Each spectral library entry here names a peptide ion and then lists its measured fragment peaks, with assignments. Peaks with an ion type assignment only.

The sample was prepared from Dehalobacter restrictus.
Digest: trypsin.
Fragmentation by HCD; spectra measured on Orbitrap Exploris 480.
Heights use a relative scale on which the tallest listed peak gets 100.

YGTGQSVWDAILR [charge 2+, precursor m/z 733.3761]
136.076 97 immonium Y
175.119 72 y1
221.092 30 b2
288.203 20 y2
472.324 42 y4
587.352 32 y5
773.430 99 y6
872.498 43 y7
959.531 100 y8
1087.589 19 y9
1144.610 39 y10
Assignment confidence: near certain

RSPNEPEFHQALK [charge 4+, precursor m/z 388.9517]
110.071 25 immonium H
112.087 7 immonium R-NH3
120.081 12 immonium F
129.102 31 y1-H2O
130.086 29 y1-NH3
147.113 34 y1
199.108 24 int EP-CO
212.103 8 int PN
216.146 15 a2
226.130 6 b2-H2O
227.103 18 int EP
244.141 75 b2
260.197 9 y2
266.125 9 int HQ
284.129 6 b5-NH3^2+
285.135 6 int FH
298.679 10 y5^2+
323.843 9 y8^3+
331.234 11 y3
372.213 7 y6^2+
413.192 10 int FHQ
427.241 23 a4
427.730 25 y7-H2O^2+
438.209 8 b4-NH3
441.282 6 y4-H2O
442.266 10 y4-NH3
450.246 6 int HQAL
455.236 100 b4
459.293 11 y4
484.231 6 int FHQA
485.263 22 y8^2+
511.229 6 int PEFH
540.779 6 y9-H2O^2+
556.282 12 a5
567.251 22 b5-NH3
584.277 9 b5
596.351 18 y5
639.288 5 int PEFHQ
710.325 11 int PEFHQA
743.420 19 y6
872.463 10 y7
Assignment confidence: near certain

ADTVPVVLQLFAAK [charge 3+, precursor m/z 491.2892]
120.081 35 immonium F
129.102 21 y1-H2O
130.086 12 y1-NH3
147.113 31 y1
159.076 31 a2
169.133 85 int VP-CO
187.071 41 b2
197.129 100 int VP
201.123 12 y2-NH3
214.155 16 int LQ-CO
218.150 50 y2
242.150 33 int LQ
261.160 17 int LF
270.109 67 b3-H2O
288.119 56 b3
289.187 52 y3
296.197 56 int VPV
332.196 22 int LFA
341.219 9 int VLQ
355.234 10 int LQL
359.192 14 a4
369.177 54 b4-H2O
387.187 28 b4
389.218 19 int QLF
409.280 17 int PVVL
436.255 80 y4
460.255 12 int QLFA
466.229 24 b5-H2O
484.241 22 b5
537.340 11 int PVVLQ
543.339 12 y10^2+
549.339 82 y5
565.297 31 b6-H2O
583.308 23 b6
650.423 10 int PVVLQL
660.372 45 y6-NH3
664.366 16 b7-H2O
677.398 79 y6
790.482 85 y7
889.551 63 y8
988.618 12 y9
1085.672 11 y10
Assignment confidence: near certain

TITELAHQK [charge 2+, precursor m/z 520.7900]
110.071 12 immonium H
129.102 6 y1-H2O
130.086 4 y1-NH3
147.113 6 y1
187.144 100 a2
203.103 4 int TE-CO
209.103 2 int AH
215.139 17 b2
231.098 5 int TE
257.161 3 y2-H2O
258.145 4 y2-NH3
266.125 4 int HQ
275.172 4 y2
298.176 2 b3-H2O
316.187 3 b3
322.188 2 int LAH
337.162 2 int AHQ
344.182 2 int ITE
404.720 1 y7-H2O^2+
412.230 13 y3
413.724 4 y7^2+
427.217 2 b4-H2O
450.245 2 int LAHQ
461.263 1 y8-H2O^2+
483.267 9 y4
511.788 1 parent-H2O^2+
596.351 13 y5
707.384 2 y6-H2O
725.393 8 y6
808.430 2 y7-H2O
809.420 3 y7-NH3
826.441 51 y7
Assignment confidence: near certain